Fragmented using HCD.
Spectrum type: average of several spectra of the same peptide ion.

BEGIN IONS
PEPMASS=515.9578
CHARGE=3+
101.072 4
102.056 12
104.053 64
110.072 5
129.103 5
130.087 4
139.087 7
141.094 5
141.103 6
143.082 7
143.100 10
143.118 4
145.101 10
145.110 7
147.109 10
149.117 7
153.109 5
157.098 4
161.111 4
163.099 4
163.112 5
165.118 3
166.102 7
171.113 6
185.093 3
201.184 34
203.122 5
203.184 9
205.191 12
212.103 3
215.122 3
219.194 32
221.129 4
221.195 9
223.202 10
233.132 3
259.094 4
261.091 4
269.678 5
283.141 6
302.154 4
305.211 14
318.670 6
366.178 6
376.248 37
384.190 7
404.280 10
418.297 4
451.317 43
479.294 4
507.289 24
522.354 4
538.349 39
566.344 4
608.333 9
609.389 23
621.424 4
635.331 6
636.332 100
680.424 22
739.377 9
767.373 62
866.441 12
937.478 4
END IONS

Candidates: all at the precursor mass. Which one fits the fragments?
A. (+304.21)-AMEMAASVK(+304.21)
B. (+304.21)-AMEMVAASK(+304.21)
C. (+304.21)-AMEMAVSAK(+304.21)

Answer: B, (+304.21)-AMEMVAASK(+304.21).

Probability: 0.99
Peak identities:
ion	m/z
E immonium	102.056
M immonium	104.053
int AA	143.082
int VA-CO	143.118
int VA	171.113
int ME	261.091
y2^2+	269.678
int MVA	302.154
whole tag	305.211
b1	376.248
y1	451.317
a2	479.294
b2	507.289
y2	538.349
a3	608.333
y3	609.389
b3	636.332
y4	680.424
a4	739.377
b4	767.373
b5	866.441
b6	937.478